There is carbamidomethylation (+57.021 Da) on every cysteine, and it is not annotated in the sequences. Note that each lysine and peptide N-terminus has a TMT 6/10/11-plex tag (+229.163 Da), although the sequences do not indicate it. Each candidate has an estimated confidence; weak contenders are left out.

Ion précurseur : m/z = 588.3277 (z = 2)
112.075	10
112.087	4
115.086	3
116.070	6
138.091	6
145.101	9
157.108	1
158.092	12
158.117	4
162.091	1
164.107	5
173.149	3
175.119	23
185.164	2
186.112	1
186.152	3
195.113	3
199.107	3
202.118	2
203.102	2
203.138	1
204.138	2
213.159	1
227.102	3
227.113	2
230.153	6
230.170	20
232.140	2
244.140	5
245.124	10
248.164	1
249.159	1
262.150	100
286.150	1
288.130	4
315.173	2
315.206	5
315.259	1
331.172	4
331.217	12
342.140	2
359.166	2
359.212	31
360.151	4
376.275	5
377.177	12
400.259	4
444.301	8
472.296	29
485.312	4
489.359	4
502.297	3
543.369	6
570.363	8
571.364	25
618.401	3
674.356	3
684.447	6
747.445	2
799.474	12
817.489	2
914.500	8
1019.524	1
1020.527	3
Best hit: ELVLDN[+0.9840]SR
Estimated probability: 99%
Elemental formula: C47[13C]4H87N12[15N]O18 | Monoisotopic mass: 1174.6397 Da | Precursor error: +1.0 ppm | Share of listed intensity explained: 70% | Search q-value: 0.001 | Protein match: Acidic leucine-rich nuclear phosphoprotein 32 family member A (ANP32A, P39687) | Residues: 21-28 | Organism: Homo sapiens
Peak annotations: y2 at 262.150, b1 at 359.212, b2 at 472.296, b3 at 571.364, y1 at 175.119, whole tag at 230.170, y3 at 377.177, b5 at 799.474, y1-NH3 at 158.092, a1 at 331.217, y2-NH3 at 245.124, b6 at 914.500, a2 at 444.301, a3 at 543.369, b4 at 684.447, y2-H2O at 244.140, imm R-NH3 at 112.087, y3-NH3 at 360.151, y3-H2O at 359.166, LV-CO internal at 185.164, y1-H2O at 157.108, LV internal at 213.159

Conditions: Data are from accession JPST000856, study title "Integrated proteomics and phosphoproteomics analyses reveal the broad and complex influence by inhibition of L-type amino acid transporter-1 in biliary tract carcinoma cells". The biological source of the sample is Homo sapiens. The sample: strain: KKU-055; material: biliary tract cancer cells; extract: whole proteome. Cleavage enzyme: trypsin. Instrument | Q Exactive.